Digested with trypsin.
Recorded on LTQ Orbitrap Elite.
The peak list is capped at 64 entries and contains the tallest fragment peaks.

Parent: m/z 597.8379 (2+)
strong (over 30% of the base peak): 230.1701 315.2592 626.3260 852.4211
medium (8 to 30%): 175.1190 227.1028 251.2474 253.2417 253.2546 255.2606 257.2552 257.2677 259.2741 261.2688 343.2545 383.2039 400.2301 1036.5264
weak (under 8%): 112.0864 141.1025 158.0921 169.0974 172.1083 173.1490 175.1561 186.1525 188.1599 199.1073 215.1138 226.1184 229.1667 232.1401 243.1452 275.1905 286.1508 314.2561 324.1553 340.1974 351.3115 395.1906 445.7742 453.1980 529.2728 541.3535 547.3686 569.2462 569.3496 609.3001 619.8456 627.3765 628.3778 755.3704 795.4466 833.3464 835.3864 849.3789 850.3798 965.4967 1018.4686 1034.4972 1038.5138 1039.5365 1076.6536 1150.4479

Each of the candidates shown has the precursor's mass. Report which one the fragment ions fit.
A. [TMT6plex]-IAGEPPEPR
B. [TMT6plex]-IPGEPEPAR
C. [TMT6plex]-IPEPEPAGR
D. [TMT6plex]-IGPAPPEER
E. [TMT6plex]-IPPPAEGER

C. Tally of matched b and y ions: 3 for A, 4 for B, 10 for C, 3 for D and 4 for E.

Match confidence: 0.99
Fragment annotation: 230.1701 [tag ion] | 315.2592 [a1] | 626.3260 [y6] | 852.4211 [y8] | 400.2301 [y4] | 343.2545 [b1] | 383.2039 [y4-NH3] | 175.1190 [y1] | 569.3496 [b3] | 795.4466 [b5] | 453.1980 [internal PEPE] | 609.3001 [y6-NH3] | 158.0921 [y1-NH3] | 324.1553 [internal PEP] | 755.3704 [y7] | 232.1401 [y2] | 215.1138 [y2-NH3] | 541.3535 [a3] | 112.0864 [immonium R-NH3] | 286.1508 [y3-NH3] | 529.2728 [y5] | 395.1906 [internal PEPA] | 226.1184 [internal PAG]